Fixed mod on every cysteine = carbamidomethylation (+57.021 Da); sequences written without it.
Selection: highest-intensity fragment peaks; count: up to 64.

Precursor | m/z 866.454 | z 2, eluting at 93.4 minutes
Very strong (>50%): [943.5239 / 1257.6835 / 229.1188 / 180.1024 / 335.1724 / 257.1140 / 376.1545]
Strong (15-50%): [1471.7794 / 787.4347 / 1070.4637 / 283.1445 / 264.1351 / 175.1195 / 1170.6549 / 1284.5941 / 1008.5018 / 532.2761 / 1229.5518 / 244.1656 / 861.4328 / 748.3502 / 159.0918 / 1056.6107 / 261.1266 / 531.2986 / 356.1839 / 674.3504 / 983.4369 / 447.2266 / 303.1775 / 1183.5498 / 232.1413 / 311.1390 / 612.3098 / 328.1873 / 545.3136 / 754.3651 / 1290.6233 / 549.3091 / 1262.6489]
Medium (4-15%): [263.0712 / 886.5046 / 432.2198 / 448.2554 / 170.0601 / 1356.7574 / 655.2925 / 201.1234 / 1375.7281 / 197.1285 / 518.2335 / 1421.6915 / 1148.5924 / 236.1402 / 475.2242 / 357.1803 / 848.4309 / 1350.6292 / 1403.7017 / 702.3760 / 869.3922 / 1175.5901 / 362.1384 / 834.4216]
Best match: LM(ox)DVSNLGVLEIEQR (confidence 0.99)
Formula: C73H126N20O26S; Backbone bonds with an ion: 12 of 14; Order not shown by the fragments: L1-M2, E11-I12
Peak assignments:
y1: 175.1195
b2-64: 197.1285
b2: 261.1266
y2: 303.1775
int. M(ox)DV: 362.1384
b3: 376.1545
y3: 432.2198
a4: 447.2266
b4: 475.2242
y5: 674.3504
y6: 787.4347
y7: 886.5046
y8: 943.5239
y9: 1056.6107
y10: 1170.6549
y11: 1257.6835
y12: 1356.7574
y13: 1471.7794

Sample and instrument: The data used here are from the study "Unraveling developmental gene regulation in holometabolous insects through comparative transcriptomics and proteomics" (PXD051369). The sample material stems from Bombyx mori. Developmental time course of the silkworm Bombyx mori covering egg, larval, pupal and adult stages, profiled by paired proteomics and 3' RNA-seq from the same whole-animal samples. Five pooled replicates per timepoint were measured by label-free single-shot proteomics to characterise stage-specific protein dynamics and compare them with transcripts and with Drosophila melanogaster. Sample details: material: whole animal; time: pupa, day 3 post-pupation; stage: pupa. Proteolysis: trypsin. Spectra were acquired by HCD fragmentation; the instrument was Orbitrap Exploris 480.